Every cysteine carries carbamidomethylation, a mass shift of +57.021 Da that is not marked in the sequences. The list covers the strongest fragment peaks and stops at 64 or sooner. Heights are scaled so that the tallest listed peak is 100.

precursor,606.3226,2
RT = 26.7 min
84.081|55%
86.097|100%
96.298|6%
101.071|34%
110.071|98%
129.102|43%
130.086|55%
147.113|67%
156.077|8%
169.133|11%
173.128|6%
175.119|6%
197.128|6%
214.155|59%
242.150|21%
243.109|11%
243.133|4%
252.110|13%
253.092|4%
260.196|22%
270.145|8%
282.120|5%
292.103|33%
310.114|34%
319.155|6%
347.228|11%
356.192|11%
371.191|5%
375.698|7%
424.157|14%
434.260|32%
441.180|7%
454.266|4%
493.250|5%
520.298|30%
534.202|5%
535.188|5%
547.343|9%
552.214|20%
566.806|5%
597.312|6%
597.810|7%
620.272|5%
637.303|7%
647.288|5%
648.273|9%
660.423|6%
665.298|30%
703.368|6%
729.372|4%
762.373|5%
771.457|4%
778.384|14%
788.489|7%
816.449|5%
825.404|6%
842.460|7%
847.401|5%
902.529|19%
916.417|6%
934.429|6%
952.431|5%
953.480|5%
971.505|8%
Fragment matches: {"imm(K-NH3)": 84.081, "imm(L/I)": 86.097, "imm(Q)": 101.071, "imm(H)": 110.071, "y_1-H2O": 129.102, "y_1-NH3": 130.086, "y_1": 147.113, "internal-QL-CO": 214.155, "internal-QL": 242.150, "internal-NQ": 243.109, "internal-HN": 252.110, "internal-DH": 253.092, "y_2": 260.196, "a_3": 282.120, "b_3-H2O": 292.103, "b_3": 310.114, "y_3": 347.228, "internal-NQL": 356.192, "b_4": 424.157, "y_4": 434.260, "internal-HNQL": 493.250, "y_9++": 520.298, "b_5-H2O": 534.202, "b_5-NH3": 535.188, "y_5": 547.343, "b_5": 552.214, "parent-H2O++": 597.312, "parent-NH3++": 597.810, "a_6": 637.303, "b_6-H2O": 647.288, "b_6-NH3": 648.273, "y_6": 660.423, "b_6": 665.298, "y_7-NH3": 771.457, "b_7": 778.384, "y_7": 788.489, "b_8-H2O": 847.401, "y_8": 902.529, "b_9-H2O": 934.429}
Peptide: GDHNQLISSIK
Assignment confidence: 99%
Not ruled out: none
Chemical formula: C51H86N16O18
Share of listed intensity explained: 86%
Bonds covered: 9 of 10
Taxon: Escherichia coli
Measured neutral mass: 1210.631 Da
Order not shown by the fragments: G1-D2

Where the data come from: The biological source of the sample is Escherichia coli. Digest: trypsin. Setup: Q Exactive, HCD.